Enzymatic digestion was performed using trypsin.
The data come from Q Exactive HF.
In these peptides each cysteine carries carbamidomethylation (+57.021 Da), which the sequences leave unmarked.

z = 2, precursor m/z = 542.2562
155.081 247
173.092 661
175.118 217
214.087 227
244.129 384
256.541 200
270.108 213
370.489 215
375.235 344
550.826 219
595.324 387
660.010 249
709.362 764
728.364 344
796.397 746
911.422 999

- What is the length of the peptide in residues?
  A total of 10 residues.

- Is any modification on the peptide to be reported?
  No modifications to list.

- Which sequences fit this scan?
  ATDSNGYSIR
Match confidence: confident

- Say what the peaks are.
  155.081 (b2-H2O+), 173.092 (b2+), 175.118 (y1+), 270.108 (b3-H2O+), 375.235 (y3+), 595.324 (y5+), 709.362 (y6+), 796.397 (y7+), 911.422 (y8+)

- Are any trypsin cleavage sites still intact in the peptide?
  No, none.

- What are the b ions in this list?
  b2.

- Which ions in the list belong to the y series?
  y1, y3, y5, y6, y7 and y8.